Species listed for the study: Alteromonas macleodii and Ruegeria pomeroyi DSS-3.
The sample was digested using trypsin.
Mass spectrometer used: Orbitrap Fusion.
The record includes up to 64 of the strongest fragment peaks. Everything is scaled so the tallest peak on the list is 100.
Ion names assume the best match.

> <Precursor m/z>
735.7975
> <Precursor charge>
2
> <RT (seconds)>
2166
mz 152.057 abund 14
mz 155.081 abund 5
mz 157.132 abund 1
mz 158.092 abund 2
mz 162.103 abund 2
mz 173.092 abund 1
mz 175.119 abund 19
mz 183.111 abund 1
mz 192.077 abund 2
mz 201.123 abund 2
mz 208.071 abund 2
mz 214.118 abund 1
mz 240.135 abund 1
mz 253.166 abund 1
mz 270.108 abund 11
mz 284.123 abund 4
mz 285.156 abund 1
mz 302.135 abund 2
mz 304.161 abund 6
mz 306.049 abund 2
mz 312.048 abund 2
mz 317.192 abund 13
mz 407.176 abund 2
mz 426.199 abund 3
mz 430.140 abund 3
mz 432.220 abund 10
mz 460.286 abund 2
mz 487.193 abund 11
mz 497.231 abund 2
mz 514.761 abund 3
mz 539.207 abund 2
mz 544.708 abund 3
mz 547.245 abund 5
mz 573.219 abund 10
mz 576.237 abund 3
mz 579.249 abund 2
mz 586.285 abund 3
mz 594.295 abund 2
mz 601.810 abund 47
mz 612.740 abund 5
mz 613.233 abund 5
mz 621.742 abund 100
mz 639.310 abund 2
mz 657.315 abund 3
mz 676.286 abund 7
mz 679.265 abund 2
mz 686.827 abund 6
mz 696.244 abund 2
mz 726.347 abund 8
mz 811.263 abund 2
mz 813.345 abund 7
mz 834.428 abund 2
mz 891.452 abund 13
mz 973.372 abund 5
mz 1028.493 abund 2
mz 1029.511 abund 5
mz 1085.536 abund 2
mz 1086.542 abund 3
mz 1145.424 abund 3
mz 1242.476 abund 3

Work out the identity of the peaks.
155.08 is PG internal, 158.09 is y1-NH3, 175.12 is y1, 201.12 is a2, 270.11 is DPG internal, 317.19 is y3, 407.18 is y7++, 430.14 is PGDC[Carbamidomethyl] internal, 432.22 is y4, 487.19 is y8++, 544.71 is y9++, 547.25 is y5, 573.22 is y10++, 612.74 is y11-H2O++, 613.23 is b11++, 621.74 is y11++, 676.29 is y6, 679.27 is y12++, 813.35 is y7, 973.37 is y8, 1145.42 is y10, 1242.48 is y11

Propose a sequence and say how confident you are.
* LDPGDC[Carbamidomethyl]HEDDAAR (0.99)

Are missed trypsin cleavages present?
No site was missed.

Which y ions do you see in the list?
y1, y3, y4, y5, y6, y7, y8, y9, y10, y11 and y12.

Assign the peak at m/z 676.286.
Peak m/z 676.286 -> y6: the last 6 residues (EDDAAR), charge 1+.

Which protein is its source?
Molybdopterin biosynthesis protein (SPO2639, Q5LQ57, Ruegeria pomeroyi), residues 54 to 66.